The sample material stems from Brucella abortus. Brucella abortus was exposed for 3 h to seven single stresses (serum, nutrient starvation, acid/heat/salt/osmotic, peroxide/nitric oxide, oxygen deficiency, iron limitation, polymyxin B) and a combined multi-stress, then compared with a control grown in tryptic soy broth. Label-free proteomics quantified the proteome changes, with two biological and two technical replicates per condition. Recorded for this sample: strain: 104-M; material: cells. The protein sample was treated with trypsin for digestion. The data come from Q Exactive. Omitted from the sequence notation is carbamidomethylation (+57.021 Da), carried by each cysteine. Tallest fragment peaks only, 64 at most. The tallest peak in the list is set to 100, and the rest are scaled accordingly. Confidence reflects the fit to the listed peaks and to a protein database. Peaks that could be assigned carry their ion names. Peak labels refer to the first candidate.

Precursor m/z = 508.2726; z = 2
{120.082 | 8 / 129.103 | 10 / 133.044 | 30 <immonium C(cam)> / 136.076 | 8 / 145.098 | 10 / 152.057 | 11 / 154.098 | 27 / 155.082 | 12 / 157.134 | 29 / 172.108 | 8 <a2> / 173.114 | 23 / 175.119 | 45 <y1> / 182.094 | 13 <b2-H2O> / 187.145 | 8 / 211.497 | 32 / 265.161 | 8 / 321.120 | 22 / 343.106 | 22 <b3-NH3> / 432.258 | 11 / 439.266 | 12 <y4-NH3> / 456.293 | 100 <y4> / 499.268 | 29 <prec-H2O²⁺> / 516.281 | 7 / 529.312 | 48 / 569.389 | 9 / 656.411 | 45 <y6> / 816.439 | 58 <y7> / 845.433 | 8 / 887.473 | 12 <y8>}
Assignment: QACSLPALR (prob. 0.99)
Mods: only the fixed ones
Formula: C42H74N14O13S
Matched intensity: 56%
Cleavages seen: 5 of 8
Observed mass: 1014.531 Da
Residues whose order the peaks leave open: S4-L5, P6-L8